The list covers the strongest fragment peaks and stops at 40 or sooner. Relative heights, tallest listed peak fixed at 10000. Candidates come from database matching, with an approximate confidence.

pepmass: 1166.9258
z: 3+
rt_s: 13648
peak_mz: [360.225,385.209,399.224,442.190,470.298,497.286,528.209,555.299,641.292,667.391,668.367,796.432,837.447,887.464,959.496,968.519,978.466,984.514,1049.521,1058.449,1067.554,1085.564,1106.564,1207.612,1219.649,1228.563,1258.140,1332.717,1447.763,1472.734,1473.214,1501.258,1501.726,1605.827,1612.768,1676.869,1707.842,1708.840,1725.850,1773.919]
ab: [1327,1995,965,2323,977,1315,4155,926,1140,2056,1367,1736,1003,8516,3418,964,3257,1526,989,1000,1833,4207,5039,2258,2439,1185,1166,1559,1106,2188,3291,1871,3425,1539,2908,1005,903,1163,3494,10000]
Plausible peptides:
  LGVDLGPGQFTPWEDIPAGTDLLFYEGLHGGVK, probability 0.99
Calculated monoisotopic mass: 3497.7507 Da
Precursor error: +1.4 ppm
Matched intensity: 74%
Precursor neutral mass: 3497.756 Da
Residues whose order the peaks leave open: L1-D4, L5-G6, P7-Q9, P12-D15, G19-T20, D21-L22, G27-L28, G30-K33
Fragment annotation: 360.23 y4; 497.29 y5 +H; 667.39 y7 +GL; 796.43 y8 +E; 959.50 y9 +Y; 1106.56 y10 +F; 1219.65 y11 +L; 1447.76 y13 +DL; 1605.83 y15 +GT; 1676.87 y16 +A; 1773.92 y17 +P; 887.46 y17^2+; 1207.61 y22^2+; 1258.14 y23^2+ +T; 1472.73 y27^2+; 385.21 b4; 837.45 b9; 984.51 b10 +F; 1085.56 b11 +T; 1612.77 b15; 1725.85 b16 +I; 1067.55 b11-H2O; 1707.84 b16-H2O; 1708.84 b16-NH3; 528.21 internal-PWED; 641.29 internal-PWEDI

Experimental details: Sample details: organism: Synechococcus; treatment: cyanophage infection. The protein sample was treated with trypsin for digestion. Setup: Q Exactive, HCD.